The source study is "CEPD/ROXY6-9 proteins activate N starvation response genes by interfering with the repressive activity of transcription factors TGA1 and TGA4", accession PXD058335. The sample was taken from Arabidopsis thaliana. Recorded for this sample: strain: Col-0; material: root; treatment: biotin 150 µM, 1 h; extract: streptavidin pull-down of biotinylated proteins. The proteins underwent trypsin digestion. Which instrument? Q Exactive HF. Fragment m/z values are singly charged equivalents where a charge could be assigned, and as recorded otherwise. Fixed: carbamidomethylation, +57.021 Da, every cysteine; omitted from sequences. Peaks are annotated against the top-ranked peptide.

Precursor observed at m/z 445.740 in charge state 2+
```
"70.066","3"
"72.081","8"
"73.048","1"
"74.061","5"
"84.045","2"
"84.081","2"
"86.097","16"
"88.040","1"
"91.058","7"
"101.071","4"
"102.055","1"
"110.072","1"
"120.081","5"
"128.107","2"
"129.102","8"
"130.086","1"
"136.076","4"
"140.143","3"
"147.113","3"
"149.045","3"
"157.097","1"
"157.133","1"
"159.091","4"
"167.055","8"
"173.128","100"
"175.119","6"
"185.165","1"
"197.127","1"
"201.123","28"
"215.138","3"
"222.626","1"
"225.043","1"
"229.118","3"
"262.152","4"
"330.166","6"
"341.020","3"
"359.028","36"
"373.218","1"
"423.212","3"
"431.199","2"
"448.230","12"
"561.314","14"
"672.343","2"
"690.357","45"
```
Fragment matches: 175.119 = y1 +R; 262.152 = y2 +S; 448.230 = y3 +W; 561.314 = y4 +I; 690.357 = y5 +E; 201.123 = b2 +TV; 330.166 = b3 +E; 431.199 = y3-NH3; 672.343 = y5-H2O; 74.061 = a1; 173.128 = a2; 229.118 = internal-VE; 72.081 = Imm-V; 84.045 = Imm-E-H2O; 86.097 = Imm-L/I; 102.055 = Imm-E; 159.091 = Imm-W
Peptide candidates:
* TVEIWSR: 0.99
Formula: C40H63N11O12
Matched intensity: 70%
Cleavages seen: 5 of 6